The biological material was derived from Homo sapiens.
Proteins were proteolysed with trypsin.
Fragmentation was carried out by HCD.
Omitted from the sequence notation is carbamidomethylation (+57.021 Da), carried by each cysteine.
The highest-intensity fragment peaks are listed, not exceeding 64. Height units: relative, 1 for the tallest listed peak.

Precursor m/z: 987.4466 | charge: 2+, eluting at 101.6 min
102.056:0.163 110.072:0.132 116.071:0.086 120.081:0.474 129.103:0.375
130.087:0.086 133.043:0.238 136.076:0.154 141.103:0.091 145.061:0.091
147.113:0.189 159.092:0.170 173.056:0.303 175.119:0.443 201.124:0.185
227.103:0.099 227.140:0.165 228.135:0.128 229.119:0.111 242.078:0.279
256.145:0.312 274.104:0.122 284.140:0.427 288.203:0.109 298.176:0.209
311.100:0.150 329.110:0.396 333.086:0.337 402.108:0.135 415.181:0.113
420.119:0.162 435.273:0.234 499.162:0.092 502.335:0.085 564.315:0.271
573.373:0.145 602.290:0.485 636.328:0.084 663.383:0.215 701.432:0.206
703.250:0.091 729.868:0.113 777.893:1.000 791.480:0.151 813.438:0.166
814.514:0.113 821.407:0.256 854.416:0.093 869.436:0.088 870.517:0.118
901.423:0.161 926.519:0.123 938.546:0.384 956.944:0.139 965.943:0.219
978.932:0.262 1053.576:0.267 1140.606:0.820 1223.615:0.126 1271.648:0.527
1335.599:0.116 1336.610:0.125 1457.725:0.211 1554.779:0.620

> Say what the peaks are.
175.119 y1 +R, 288.203 y2 +L, 435.273 y3 +F, 564.315 y4 +E, 663.383 y5 +V, 791.480 y6 +K, 938.546 y7 +F, 1053.576 y8 +D, 1140.606 y9 +S, 1271.648 y10 +M, 636.328 y10++, 1457.725 y11 +W, 1554.779 y12 +P, 777.893 y12++, 821.407 y13++ +S, 901.423 y14++ +C, 173.056 b1 +(carb)-E, 333.086 b2 +C, 420.119 b3 +S, 703.250 b5 +PW, 402.108 b3-H2O, 499.162 b4-H2O, 145.061 a1, 978.932 p-NH3++, 201.124 internal VE-CO, 229.119 internal VE, 256.145 internal PW-CO, 284.140 internal PW, 415.181 internal PWM, 102.056 imm. E, 120.081 imm. F, 133.043 imm. C(cam), 159.092 imm. W

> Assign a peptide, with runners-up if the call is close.
(carb)-ECSPWMSDFKVEFLR
Assignment confidence: secure, 99%
Other contenders: none close

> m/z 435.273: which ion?
m/z 435.273 is identified as y3, representing the last 3 residues (FLR), charge 1+.

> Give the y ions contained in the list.
y1, y2, y3, y4, y5, y6, y7, y8, y9, y10, y11, y12, y13 and y14.

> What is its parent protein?
DNA-dependent protein kinase catalytic subunit (PRKDC, P78527), residues 3682 to 3696.

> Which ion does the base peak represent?
mz=777.893; ion=y12++; description=the last 12 residues (PWMSDFKVEFLR), charge 2+